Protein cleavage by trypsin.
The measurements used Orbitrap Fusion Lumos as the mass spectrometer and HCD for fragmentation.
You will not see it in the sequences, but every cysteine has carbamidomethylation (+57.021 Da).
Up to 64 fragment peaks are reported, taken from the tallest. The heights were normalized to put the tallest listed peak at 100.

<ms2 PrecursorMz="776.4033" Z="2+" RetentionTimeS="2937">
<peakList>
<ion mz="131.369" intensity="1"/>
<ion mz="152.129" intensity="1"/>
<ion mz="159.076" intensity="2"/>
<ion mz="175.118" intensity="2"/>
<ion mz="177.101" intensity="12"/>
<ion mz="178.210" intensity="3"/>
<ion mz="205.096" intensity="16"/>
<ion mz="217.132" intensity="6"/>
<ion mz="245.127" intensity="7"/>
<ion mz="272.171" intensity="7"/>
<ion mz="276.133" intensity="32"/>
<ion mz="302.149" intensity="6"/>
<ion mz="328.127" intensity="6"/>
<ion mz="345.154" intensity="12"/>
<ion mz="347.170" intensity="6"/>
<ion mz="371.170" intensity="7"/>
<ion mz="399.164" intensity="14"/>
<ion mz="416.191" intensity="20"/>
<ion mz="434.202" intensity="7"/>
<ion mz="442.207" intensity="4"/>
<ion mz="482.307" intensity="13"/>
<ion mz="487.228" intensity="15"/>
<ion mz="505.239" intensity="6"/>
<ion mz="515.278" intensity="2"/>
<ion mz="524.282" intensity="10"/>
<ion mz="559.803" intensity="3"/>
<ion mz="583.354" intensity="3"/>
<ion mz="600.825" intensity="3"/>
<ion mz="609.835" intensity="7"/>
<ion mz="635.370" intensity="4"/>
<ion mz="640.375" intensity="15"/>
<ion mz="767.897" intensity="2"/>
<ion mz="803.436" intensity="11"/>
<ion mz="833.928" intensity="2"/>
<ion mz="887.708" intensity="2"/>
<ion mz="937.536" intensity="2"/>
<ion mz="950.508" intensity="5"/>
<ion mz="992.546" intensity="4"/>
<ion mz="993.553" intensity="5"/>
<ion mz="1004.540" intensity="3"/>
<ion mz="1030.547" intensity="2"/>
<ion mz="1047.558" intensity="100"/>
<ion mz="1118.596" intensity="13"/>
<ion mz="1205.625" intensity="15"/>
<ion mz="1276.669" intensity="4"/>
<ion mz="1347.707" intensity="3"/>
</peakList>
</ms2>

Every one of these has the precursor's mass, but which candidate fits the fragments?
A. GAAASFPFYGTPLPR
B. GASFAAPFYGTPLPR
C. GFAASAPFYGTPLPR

It is C, GFAASAPFYGTPLPR. Ion types: b and y; matched: 10 for A, 13 for B and 19 for C.

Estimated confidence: 99%
What each peak is: 1047.558 y9, 276.133 b3, 416.191 b5-H2O, 205.096 b2, 640.375 y6, 1205.625 y11, 487.228 b6-H2O, 1118.596 y10, 482.307 y4, 177.101 a2, 803.436 y7, 524.282 y9++, 272.171 y2, 434.202 b5, 245.127 internal PF, 217.132 internal PF-CO, 347.170 b4, 505.239 b6, 950.508 y8, 1276.669 y12, 583.354 y5, 1347.707 y13, 559.803 y10++, 159.076 internal AS, 515.278 y9-H2O++, 175.118 y1